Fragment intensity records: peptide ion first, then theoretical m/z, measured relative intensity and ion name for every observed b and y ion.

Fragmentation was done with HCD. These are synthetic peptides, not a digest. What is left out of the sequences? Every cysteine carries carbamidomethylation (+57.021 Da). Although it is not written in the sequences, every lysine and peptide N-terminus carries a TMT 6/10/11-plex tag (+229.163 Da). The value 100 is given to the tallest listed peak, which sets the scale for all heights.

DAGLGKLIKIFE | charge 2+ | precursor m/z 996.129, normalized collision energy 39
345.197 57 b_1+
416.234 21 b_2+
473.256 27 b_3+
500.813 14 b_6++
557.355 21 b_7++
586.340 17 b_4+
613.897 16 b_8++
643.361 11 b_5+
703.463 8 y_8++
765.471 28 y_4+
788.516 9 y_10++
792.526 100 b_9++
824.034 43 y_11++
849.068 37 b_10++
878.555 15 y_5+
922.602 14 b_11++
991.639 10 y_6+
1000.619 37 b_6+
1113.703 33 b_7+
1226.787 22 b_8+
1405.918 6 y_8+

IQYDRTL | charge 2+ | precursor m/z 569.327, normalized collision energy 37
132.102 13 y_1+
233.150 30 y_2+
343.254 66 b_1+
389.251 92 y_3+
453.256 63 b_5++
471.313 67 b_2+
503.780 14 b_6++
504.278 19 y_4+
634.376 29 b_3+
667.341 11 y_5+
749.403 100 b_4+
795.400 46 y_6+

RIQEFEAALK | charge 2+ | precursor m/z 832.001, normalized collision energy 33
376.276 100 y_1+
386.271 33 b_1+
489.360 33 y_2+
631.434 67 y_4+

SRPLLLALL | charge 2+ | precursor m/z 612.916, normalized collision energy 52
132.102 29 y_1+
245.186 19 y_2+
316.223 10 y_3+
317.202 39 b_1+
342.224 100 b_4++
398.766 94 b_5++
454.818 29 y_8++
455.308 42 b_6++
473.303 52 b_2+
490.826 6 b_7++
570.356 13 b_3+
683.440 52 b_4+
796.524 65 b_5+
908.629 10 y_8+
909.608 29 b_6+

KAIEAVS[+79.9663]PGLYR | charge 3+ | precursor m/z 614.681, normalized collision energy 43
175.119 71 y_1+
294.218 28 b_1++
303.174 2 y_5++
329.736 48 b_2++
338.182 12 y_2+
386.278 32 b_3++
450.800 100 b_4++
486.318 53 b_5++
508.288 9 y_4+
535.852 12 b_6++
587.428 10 b_1+
605.341 49 y_5+
658.465 5 b_2+
771.549 4 b_3+
900.592 8 b_4+
971.629 5 b_5+

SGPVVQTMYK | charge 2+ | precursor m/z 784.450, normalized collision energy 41
317.202 46 b_1+
374.224 52 b_2+
376.276 52 y_1+
471.276 19 b_3+
539.339 51 y_2+
570.345 100 b_4+
669.413 60 b_5+
670.380 40 y_3+
771.427 41 y_4+
797.472 47 b_6+
898.520 29 b_7+
899.486 33 y_5+
998.554 21 y_6+
1029.560 11 b_8+
1097.623 3 y_7+
1192.623 5 b_9+
1194.675 6 y_8+
1251.697 6 y_9+

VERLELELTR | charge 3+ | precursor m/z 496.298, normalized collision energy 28
175.119 80 y_1+
276.167 9 y_2+
307.695 60 b_3++
316.192 8 y_5++
329.239 11 b_1+
364.237 7 b_4++
389.251 50 y_3+
428.758 58 b_5++
458.281 19 b_2+
485.300 18 b_6++
515.306 46 y_8++
518.293 55 y_4+
549.821 100 b_7++
579.828 9 y_9++
606.363 64 b_8++
631.377 51 y_5+
656.887 88 b_9++
760.420 16 y_6+
873.504 13 y_7+

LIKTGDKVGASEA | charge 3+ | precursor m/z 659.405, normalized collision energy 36
219.098 2 y_2+
306.130 3 y_3+
343.254 37 b_1+
407.302 14 b_3++
456.338 17 b_2+
457.826 9 b_4++
486.336 5 b_5++
543.850 100 b_6++
722.479 8 b_7++
760.938 14 y_11++
772.013 3 b_8++
800.524 6 b_9++
813.596 3 b_3+
817.480 23 y_12++
836.042 4 b_10++
879.558 3 b_11++
890.514 38 y_7+
1005.541 2 y_8+
1062.563 6 y_9+
1086.692 6 b_6+
1163.611 6 y_10+